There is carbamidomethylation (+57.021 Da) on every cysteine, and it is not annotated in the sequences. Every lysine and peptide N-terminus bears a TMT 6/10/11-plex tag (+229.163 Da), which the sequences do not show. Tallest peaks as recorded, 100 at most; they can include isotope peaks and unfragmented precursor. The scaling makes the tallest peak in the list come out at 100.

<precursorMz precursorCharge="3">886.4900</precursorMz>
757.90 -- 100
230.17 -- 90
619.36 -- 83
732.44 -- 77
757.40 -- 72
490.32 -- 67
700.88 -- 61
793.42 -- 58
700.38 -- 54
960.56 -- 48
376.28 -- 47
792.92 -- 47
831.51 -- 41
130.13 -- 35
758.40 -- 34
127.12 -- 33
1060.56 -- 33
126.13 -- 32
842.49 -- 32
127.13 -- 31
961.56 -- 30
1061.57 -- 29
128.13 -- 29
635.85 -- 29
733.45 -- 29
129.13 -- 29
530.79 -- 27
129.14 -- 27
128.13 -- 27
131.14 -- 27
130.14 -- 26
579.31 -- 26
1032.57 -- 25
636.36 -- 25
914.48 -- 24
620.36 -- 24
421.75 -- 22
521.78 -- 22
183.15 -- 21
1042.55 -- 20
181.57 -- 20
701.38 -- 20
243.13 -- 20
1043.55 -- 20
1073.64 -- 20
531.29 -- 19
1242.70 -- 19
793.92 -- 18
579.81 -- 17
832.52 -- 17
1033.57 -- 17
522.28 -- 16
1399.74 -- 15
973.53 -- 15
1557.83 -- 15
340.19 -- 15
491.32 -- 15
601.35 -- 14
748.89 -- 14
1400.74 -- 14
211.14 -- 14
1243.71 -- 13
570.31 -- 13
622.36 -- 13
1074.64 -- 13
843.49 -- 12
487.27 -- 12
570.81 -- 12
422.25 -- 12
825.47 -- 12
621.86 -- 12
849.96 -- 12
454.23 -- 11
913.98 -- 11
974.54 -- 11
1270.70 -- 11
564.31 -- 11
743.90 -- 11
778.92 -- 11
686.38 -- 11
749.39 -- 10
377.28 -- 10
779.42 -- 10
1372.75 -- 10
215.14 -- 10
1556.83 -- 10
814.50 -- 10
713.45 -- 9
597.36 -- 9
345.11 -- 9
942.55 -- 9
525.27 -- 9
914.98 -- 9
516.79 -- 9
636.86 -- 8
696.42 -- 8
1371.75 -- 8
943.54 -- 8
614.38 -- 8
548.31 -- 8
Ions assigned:
- b11(2+) 13C, 757.90
- cleaved tag, 230.17
- y3, 619.36
- y4, 732.44
- b11(2+), 757.40
- y2, 490.32
- b10(2+) 13C, 700.88
- b12(2+) 13C, 793.42
- b10(2+), 700.38
- y6, 960.56
- y1, 376.28
- b12(2+), 792.92
- y5, 831.51
- tag reporter, 130.13
- b11(2+) 13C2, 758.40
- tag reporter, 127.12
- b7, 1060.56
- tag reporter, 126.13
- b5, 842.49
- tag reporter, 127.13
- y6 13C, 961.56
- b7 13C, 1061.57
- tag reporter, 128.13
- b9(2+), 635.85
- y4 13C, 733.45
- tag reporter, 129.13
- b7(2+), 530.79
- tag reporter, 129.14
- tag reporter, 128.13
- tag reporter, 131.14
- tag reporter, 130.14
- b8(2+), 579.31
- a7, 1032.57
- b9(2+) 13C, 636.36
- b14(2+) 13C, 914.48
- y3 13C, 620.36
- b5(2+), 421.75
- b7-18(2+), 521.78
- int(PL-28), 183.15
- b7-18, 1042.55
- b10(2+) 13C2, 701.38
- int(LE), 243.13
- b7-18 13C, 1043.55
- y7, 1073.64
- b7(2+) 13C, 531.29
- a9, 1242.70
- b12(2+) 13C2, 793.92
- b8(2+) 13C, 579.81
- y5 13C, 832.52
- a7 13C, 1033.57
- b7-18(2+) 13C, 522.28
- b10, 1399.74
- b6, 973.53
- int(PLE), 340.19
- y2 13C, 491.32
- y3-18, 601.35
- b11-17(2+), 748.89
- b10 13C, 1400.74
- int(PL), 211.14
- a9 13C, 1243.71
- b8-18(2+), 570.31
- y7 13C, 1074.64
- b5 13C, 843.49
- b6(2+), 487.27
- b8-18(2+) 13C, 570.81
- b5(2+) 13C, 422.25
- b5-17, 825.47
- int(PLEN), 454.23
- b14(2+), 913.98
- b6 13C, 974.54
- b9, 1270.70
- b11-17(2+) 13C, 749.39
- y1 13C, 377.28
- a10 13C, 1372.75
- int(LE-28), 215.14
- a5, 814.50
- b4, 713.45
- b3-17, 597.36
- y6-18, 942.55
- int(PLENA), 525.27
- b14(2+) 13C2, 914.98
- b9(2+) 13C2, 636.86
- b4-17, 696.42
- a10, 1371.75
- y6-18 13C, 943.54
- b3, 614.38
Putative peptide: REVVEMSPLENAIEVLENK (0.99)
Mods: only the fixed ones
Formula: C110[13C]8H199N27[15N]2O37S
Calculated mass: 2656.4511 Da
Explained intensity: 93%
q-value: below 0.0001
Species: Mus musculus
Observed mass: 2656.448 Da
Stretches of unproven order: R1-V3

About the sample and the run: The sample was sourced from Mus musculus. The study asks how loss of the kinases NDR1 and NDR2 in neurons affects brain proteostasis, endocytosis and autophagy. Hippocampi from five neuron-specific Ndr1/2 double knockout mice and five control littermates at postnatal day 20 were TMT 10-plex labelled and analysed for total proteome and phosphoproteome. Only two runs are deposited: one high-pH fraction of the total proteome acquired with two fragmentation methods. The sample: strain: C57BL/6J background; material: hippocampus; time: postnatal day 20; extract: total proteome (phospho-enrichment flow-through), high-pH reversed-phase fraction; tmt mix: 5 control and 5 Ndr1/2 double knockout hippocampi; fraction: high-pH fraction 4. Digestion enzyme: trypsin. MS2 spectra: HCD, acquired on Orbitrap Eclipse.